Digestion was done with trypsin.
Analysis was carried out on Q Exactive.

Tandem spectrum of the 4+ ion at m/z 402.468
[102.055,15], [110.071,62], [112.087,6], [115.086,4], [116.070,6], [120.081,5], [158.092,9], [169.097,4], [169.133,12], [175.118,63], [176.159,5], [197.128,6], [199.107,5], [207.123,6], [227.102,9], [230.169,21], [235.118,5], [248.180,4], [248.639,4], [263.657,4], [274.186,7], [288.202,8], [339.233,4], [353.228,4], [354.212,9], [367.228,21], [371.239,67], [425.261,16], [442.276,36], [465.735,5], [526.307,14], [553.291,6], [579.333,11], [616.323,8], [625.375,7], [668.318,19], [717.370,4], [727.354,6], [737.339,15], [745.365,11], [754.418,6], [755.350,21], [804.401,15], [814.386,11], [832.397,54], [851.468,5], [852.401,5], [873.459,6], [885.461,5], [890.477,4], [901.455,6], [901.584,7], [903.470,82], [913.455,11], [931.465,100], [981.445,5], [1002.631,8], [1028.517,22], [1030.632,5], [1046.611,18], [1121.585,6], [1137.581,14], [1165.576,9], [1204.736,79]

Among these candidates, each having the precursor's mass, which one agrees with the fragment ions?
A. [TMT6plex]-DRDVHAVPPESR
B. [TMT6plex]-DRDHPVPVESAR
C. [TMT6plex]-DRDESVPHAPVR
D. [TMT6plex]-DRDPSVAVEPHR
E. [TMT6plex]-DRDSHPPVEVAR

C, that is, [TMT6plex]-DRDESVPHAPVR. b and y ions with a match: 2 for A, 2 for B, 11 for C, 2 for D and 2 for E.

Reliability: confident
Interpreted peaks:
175.118 y1
274.186 y2
371.239 y3
442.276 y4
579.333 y5
248.639 y9++++
616.323 b3
745.365 b4
832.397 b5
931.465 b6
1028.517 b7
1165.576 b8
158.092 y1-NH3
353.228 y3-H2O
354.212 y3-NH3
727.354 b4-H2O
814.386 b5-H2O
913.455 b6-H2O
717.370 a4
804.401 a5
903.470 a6
1137.581 a8
169.097 internal-AP
169.133 internal-VP-CO
197.128 internal-VP
207.123 internal-PH-CO
235.118 internal-PH
102.055 immonium E
110.071 immonium H
112.087 immonium R-NH3
230.169 cleaved tag